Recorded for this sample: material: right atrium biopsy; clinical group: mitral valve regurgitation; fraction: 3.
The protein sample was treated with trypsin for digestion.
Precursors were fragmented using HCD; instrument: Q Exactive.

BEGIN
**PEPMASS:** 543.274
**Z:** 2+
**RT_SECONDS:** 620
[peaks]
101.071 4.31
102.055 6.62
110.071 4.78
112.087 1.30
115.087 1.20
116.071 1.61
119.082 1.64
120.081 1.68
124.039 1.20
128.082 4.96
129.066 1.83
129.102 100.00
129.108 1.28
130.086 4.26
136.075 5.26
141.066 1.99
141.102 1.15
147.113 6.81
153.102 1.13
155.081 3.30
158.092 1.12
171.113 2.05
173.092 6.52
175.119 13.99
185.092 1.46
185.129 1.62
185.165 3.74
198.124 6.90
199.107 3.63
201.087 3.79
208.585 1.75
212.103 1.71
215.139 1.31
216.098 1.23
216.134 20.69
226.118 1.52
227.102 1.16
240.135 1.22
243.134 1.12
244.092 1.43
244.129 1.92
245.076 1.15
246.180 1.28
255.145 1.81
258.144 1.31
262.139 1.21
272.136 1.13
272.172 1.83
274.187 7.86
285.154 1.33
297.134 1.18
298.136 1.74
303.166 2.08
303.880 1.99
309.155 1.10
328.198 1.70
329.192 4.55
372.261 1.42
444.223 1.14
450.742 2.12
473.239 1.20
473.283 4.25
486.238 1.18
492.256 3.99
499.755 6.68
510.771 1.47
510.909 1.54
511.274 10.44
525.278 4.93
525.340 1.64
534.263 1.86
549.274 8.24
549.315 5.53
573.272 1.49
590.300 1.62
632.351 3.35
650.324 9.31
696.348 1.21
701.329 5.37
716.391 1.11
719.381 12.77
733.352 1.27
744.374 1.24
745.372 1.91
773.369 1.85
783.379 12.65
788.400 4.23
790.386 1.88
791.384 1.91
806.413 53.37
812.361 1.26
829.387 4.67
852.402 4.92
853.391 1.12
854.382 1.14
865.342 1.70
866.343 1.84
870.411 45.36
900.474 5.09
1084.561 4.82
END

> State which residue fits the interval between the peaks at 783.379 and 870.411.
For a gap of 87.032, the match is serine (S), with residue mass 87.032.

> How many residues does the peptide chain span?
The peptide has 9 residues.

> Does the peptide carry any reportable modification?
Yes; oxidation on M5.

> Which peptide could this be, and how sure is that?
SKSSM(ox)FQVR
Confidence in the match: 0.99
Other possibilities: none

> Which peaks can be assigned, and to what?
101.071 -> imm Q; 112.087 -> imm R-NH3; 120.081 -> imm F; 158.092 -> y1-NH3; 175.119 -> y1; 198.124 -> b2-H2O; 199.107 -> b2-NH3; 216.134 -> b2; 274.187 -> y2; 285.154 -> b3-H2O; 303.166 -> b3; 499.755 -> y8++; 511.274 -> prec-CH4SO++; 534.263 -> prec-H2O++; 549.315 -> y4; 632.351 -> y5-CH4SO; 696.348 -> y5; 719.381 -> y6-CH4SO; 783.379 -> y6; 806.413 -> y7-CH4SO; 812.361 -> b7; 852.402 -> y7-H2O; 853.391 -> y7-NH3; 870.411 -> y7

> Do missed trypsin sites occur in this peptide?
Missed cleavage count: 1; located after K2.